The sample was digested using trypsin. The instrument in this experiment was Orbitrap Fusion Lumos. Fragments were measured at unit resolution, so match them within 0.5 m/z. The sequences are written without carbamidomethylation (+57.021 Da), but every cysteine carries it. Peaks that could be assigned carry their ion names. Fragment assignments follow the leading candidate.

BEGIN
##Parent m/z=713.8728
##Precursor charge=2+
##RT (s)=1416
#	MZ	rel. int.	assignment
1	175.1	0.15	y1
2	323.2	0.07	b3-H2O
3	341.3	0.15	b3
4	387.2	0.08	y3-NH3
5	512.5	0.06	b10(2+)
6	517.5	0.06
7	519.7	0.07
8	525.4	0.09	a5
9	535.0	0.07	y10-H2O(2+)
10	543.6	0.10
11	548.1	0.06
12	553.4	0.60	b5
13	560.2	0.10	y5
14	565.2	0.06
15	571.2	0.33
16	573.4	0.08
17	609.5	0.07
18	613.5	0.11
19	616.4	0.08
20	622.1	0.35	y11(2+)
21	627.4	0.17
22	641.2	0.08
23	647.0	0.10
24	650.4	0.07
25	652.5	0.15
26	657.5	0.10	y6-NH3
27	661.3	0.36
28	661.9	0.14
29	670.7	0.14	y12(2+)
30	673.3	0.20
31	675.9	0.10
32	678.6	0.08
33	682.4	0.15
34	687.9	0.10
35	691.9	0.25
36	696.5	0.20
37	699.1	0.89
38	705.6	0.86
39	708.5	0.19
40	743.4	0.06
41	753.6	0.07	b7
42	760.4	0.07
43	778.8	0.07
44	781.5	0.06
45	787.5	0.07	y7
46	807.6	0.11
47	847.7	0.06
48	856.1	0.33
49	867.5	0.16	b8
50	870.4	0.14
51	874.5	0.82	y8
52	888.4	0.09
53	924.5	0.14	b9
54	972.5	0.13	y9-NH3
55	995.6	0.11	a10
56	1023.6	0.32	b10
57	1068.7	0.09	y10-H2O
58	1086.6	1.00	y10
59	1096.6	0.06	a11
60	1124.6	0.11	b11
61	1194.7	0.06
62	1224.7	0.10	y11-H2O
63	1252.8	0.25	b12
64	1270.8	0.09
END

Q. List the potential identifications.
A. SPRPDSLNGVTQR
Estimated confidence: 99%
Not ruled out: n/a

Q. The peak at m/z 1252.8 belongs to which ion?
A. The identity of the m/z 1252.8 peak is b12: the first 12 residues (SPRPDSLNGVTQ), charge 1+.

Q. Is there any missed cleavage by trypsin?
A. Zero missed sites.